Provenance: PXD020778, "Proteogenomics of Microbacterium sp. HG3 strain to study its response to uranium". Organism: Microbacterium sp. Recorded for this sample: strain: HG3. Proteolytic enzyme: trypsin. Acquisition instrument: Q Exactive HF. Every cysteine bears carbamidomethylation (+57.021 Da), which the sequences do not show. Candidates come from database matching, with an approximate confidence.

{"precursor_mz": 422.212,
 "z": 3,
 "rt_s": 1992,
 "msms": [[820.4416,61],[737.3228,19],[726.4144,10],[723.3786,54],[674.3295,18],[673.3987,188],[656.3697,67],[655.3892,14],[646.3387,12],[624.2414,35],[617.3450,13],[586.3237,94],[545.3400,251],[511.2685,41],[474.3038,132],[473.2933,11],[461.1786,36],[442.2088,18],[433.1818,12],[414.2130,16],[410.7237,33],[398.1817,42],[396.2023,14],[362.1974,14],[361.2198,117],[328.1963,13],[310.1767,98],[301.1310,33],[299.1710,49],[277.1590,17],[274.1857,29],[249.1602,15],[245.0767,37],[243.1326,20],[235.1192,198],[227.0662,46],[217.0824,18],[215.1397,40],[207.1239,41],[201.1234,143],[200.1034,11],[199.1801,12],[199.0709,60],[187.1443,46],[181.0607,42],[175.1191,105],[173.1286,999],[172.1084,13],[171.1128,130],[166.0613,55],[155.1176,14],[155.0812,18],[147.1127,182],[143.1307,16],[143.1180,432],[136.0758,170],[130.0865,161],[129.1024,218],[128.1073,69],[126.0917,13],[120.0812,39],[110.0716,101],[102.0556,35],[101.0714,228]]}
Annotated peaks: 147.11 = y1 | 310.18 = y2 | 586.32 = y4 | 723.38 = y5 | 362.20 = y5 2+ | 820.44 = y6 | 410.72 = y6 2+ | 201.12 = b2 | 129.10 = y1-H2O | 130.09 = y1-NH3 | 173.13 = a2 | 398.18 = internal-PHY | 414.21 = internal-HYL | 511.27 = internal-PHYL | 674.33 = internal-PHYLY | 102.06 = immonium E | 110.07 = immonium H | 136.08 = immonium Y
Rank 1: SLEDPHYLYK (99%)
PTMs: none; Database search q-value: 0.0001; Measured neutral mass: 1263.614 Da; Order taken from the database: S1-L2, E3-D4, Y7-L8